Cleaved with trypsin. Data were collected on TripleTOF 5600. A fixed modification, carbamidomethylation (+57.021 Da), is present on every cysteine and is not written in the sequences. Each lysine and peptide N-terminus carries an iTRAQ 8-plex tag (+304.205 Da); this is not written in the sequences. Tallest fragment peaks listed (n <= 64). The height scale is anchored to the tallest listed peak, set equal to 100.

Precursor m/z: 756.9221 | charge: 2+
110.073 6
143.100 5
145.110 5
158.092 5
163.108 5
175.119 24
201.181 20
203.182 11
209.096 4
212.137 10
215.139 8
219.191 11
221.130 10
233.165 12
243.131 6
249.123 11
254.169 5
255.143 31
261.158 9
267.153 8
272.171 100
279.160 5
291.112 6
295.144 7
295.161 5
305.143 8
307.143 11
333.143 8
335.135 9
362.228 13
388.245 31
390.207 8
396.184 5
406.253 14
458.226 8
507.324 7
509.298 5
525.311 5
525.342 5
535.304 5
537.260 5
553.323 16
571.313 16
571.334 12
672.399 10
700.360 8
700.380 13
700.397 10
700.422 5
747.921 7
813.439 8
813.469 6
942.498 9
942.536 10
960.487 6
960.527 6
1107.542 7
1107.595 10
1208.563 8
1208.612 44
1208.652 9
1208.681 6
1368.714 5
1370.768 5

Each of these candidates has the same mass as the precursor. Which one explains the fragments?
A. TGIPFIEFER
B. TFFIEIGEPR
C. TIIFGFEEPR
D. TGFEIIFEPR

B (TFFIEIGEPR).

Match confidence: 99%
Ions assigned:
175.119: y1 +R
272.171: y2 +P
571.313: y5 +IGE
700.360: y6 +E
813.439: y7 +I
960.527: y8 +F
1107.595: y9 +F
406.253: b1 +T
553.323: b2 +F
700.397: b3 +F
813.469: b4 +I
942.536: b5 +E
158.092: y1-NH3
255.143: y2-NH3
942.498: y8-H2O
525.342: a2
672.399: a3
747.921: prec-H2O 2+
215.139: IE-CO internal
233.165: FI-CO internal
243.131: IE internal
261.158: FI internal
295.144: FF internal